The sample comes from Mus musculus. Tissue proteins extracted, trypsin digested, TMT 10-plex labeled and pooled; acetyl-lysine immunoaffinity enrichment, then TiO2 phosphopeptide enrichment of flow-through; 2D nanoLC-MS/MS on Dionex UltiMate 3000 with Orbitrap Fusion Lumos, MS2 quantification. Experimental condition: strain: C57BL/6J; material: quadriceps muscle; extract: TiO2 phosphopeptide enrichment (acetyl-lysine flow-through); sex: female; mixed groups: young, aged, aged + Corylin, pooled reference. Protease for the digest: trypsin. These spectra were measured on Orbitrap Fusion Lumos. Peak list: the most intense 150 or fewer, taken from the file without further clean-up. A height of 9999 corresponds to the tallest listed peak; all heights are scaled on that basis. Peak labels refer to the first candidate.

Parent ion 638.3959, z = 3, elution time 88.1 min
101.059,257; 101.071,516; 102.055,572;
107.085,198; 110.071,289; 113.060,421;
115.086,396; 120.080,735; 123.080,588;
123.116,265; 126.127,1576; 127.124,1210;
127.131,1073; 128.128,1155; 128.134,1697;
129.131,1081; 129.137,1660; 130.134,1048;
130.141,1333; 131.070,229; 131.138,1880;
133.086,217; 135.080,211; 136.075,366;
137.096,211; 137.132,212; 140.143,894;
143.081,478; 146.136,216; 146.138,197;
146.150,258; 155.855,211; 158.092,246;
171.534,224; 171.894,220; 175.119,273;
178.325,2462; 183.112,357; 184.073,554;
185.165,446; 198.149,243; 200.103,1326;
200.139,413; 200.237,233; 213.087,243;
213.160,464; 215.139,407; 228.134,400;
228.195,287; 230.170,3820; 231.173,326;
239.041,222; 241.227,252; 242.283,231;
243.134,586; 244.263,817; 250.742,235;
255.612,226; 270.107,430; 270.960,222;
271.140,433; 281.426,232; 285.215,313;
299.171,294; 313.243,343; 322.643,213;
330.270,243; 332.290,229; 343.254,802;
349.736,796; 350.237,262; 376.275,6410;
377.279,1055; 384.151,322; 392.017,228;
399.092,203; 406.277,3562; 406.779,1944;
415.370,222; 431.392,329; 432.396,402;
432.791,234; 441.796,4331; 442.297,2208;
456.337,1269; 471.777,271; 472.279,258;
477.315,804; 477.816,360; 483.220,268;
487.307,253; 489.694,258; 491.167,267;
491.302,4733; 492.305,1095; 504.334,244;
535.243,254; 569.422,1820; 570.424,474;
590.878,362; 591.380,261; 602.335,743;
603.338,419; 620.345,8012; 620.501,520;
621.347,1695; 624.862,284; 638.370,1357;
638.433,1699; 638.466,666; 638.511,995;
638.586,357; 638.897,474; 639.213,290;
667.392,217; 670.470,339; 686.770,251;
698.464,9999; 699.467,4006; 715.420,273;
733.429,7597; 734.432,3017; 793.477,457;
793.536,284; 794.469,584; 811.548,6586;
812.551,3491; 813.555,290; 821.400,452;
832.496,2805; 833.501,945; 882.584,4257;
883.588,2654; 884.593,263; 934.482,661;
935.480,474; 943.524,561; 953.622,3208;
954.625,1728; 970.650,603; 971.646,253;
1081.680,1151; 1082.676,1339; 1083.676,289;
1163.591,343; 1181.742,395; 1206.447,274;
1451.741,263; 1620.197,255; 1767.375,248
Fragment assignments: y1+ 376.28; y2+ 491.30; y3+ 620.35; y4+ 733.43; y5+ 832.50; b1+ 343.25; b2+ 456.34; b3+ 569.42; b4+ 698.46; b5+ 811.55; b6+ 882.58; b7+ 953.62; b8+ 1081.68; y3-H2O+ 602.34; y4-H2O+ 715.42; y6-NH3+ 943.52; y6-H2O++ 471.78; b5-H2O+ 793.54; a4+ 670.47; int(AA-CO) 115.09; int(AA) 143.08; int(VL-CO) 185.17; int(AQ) 200.10; int(QV-CO) 200.14; int(VL) 213.16; int(LE-CO) 215.14; int(QV) 228.13; int(LE) 243.13; int(AAQ) 271.14; int(AQV) 299.17; Q immonium 101.07; E immonium 102.06; intact tag 230.17; reporter 126.13; reporter 127.12; reporter 127.13; reporter 128.13; reporter 128.13; reporter 129.13; reporter 129.14; reporter 130.13; reporter 130.14; reporter 131.14; intact tag iso1 231.17; y1+ iso1 377.28; y6-H2O++ iso1 472.28; y2+ iso1 492.31; b3+ iso1 570.42; y3-H2O+ iso1 603.34; y3+ iso1 621.35; b4+ iso1 699.47; y4+ iso1 734.43; b5+ iso1 812.55; b5+ iso2 813.56; y5+ iso1 833.50; b6+ iso1 883.59; b6+ iso2 884.59; b7+ iso1 954.63; b8+ iso1 1082.68; b8+ iso2 1083.68
Peptide call: (+229.16)-LILELAAQVLEDK(+229.16) [high, 99%]
Modified residues: a TMT 6/10/11-plex tag on the N-terminus and a TMT 6/10/11-plex tag on K13
Chemical formula: C82[13C]8H155N17[15N]2O25
Monoisotopic mass: 1912.1651 Da
Precursor mass error: +0.4 ppm
Species: Mus musculus
Specificity: one end was not made by the enzyme
Order not fixed by the main ion series: none